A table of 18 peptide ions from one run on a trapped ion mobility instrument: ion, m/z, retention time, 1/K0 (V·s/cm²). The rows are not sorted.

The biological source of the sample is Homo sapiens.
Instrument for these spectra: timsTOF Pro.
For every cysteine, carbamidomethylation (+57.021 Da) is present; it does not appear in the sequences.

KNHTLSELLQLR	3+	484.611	52.6	0.807
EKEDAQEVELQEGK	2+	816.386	25.9	1.025
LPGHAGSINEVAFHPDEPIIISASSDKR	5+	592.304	59.0	0.916
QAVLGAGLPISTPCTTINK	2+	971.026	69.0	1.172
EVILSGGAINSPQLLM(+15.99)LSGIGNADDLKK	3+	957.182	84.1	1.239
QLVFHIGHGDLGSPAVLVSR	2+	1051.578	66.4	1.251
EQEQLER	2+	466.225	12.3	0.824
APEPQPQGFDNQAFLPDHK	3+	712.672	52.8	0.955
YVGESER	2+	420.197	8.9	0.797
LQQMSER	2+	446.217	14.1	0.810
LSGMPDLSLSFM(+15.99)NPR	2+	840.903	76.6	1.076
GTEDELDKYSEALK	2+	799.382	49.6	1.107
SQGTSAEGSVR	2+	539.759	6.2	0.844
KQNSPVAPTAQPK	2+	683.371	17.2	0.950
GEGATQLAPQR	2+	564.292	23.9	0.887
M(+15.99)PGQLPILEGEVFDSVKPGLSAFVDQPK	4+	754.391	97.7	0.981
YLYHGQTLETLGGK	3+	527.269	44.0	0.798
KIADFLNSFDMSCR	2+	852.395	72.4	1.084